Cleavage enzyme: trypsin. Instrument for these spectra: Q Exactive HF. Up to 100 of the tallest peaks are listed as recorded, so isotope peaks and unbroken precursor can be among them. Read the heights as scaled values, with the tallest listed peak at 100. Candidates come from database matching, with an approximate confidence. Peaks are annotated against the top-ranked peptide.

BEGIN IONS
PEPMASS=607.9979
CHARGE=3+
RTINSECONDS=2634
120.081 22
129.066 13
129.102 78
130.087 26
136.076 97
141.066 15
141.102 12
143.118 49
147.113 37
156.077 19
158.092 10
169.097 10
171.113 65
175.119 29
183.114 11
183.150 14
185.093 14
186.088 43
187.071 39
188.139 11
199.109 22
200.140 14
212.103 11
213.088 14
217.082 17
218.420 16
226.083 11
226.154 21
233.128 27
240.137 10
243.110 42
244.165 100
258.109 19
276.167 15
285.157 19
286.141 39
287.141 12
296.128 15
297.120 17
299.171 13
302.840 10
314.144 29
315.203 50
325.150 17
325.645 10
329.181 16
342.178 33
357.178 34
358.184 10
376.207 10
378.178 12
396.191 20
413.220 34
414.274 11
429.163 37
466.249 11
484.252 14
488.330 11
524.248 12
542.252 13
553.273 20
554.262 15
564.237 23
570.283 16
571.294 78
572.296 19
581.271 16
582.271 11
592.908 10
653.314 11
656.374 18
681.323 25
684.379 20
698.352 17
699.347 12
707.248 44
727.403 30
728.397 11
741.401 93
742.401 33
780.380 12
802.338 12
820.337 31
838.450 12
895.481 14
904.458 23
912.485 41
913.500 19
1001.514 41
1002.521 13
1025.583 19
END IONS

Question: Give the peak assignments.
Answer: 147.113 is y1 | 244.165 is y2 | 315.203 is y3 | 414.274 is y4 | 656.374 is y6 | 727.403 is y7 | 912.485 is y9 | 1025.583 is y10 | 171.113 is b2 | 286.141 is b3 | 357.178 is b4 | 570.283 is b6 | 698.352 is b8 | 129.102 is y1-H2O | 130.087 is y1-NH3 | 226.154 is y2-H2O | 838.450 is y8-NH3 | 895.481 is y9-NH3 | 553.273 is b6-NH3 | 681.323 is b8-NH3 | 780.380 is b9-NH3 | 143.118 is a2 | 329.181 is a4 | 243.110 is NAG internal | 258.109 is ADA internal | 285.157 is AVN internal | 299.171 is LGQ internal | 314.144 is QAN internal | 342.178 is NQV internal | 287.141 is b3 13C | 358.184 is b4 13C

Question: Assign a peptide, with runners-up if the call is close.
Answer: VADAVNAGVLGQANQVAPK
How sure: 99%